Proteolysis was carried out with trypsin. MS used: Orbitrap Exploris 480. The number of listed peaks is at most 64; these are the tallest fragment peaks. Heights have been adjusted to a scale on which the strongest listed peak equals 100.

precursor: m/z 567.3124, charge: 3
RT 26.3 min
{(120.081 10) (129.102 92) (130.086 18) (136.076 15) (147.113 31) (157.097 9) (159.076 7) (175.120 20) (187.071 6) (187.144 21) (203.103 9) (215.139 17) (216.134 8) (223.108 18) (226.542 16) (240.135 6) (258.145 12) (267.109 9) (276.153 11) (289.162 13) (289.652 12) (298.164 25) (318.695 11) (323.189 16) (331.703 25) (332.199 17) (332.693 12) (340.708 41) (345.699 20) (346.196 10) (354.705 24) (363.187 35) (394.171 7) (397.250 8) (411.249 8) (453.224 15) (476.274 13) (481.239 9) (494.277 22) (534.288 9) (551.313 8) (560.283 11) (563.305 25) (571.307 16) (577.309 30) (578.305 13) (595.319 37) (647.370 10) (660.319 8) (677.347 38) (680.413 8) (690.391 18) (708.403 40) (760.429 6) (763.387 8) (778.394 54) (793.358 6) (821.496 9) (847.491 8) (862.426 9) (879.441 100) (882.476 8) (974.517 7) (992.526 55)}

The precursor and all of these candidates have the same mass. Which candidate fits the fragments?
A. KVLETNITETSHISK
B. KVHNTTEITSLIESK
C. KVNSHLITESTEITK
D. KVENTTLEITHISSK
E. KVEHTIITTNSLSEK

E, that is, KVEHTIITTNSLSEK.

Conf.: 0.99
Fragment assignments: {"y1": 147.113, "y2": 276.153, "y3": 363.187, "y4": 476.274, "y5": 563.305, "y6": 677.347, "y7": 778.394, "y8": 879.441, "y9": 992.526, "b4": 494.277, "b5": 595.319, "b5 2+": 298.164, "b6": 708.403, "b6 2+": 354.705, "b7": 821.496, "b7 2+": 411.249, "y1-H2O": 129.102, "y1-NH3": 130.086, "y2-H2O": 258.145, "y6-NH3": 660.319, "y8-NH3": 862.426, "y9-H2O": 974.517, "b5-H2O": 577.309, "b5-H2O 2+": 289.162, "b5-NH3 2+": 289.652, "b6-H2O": 690.391, "b6-H2O 2+": 345.699, "b6-NH3 2+": 346.196, "a6": 680.413, "internal TI-CO": 187.144, "internal TT": 203.103, "internal TI": 215.139, "internal EH": 267.109, "internal EHTI": 481.239}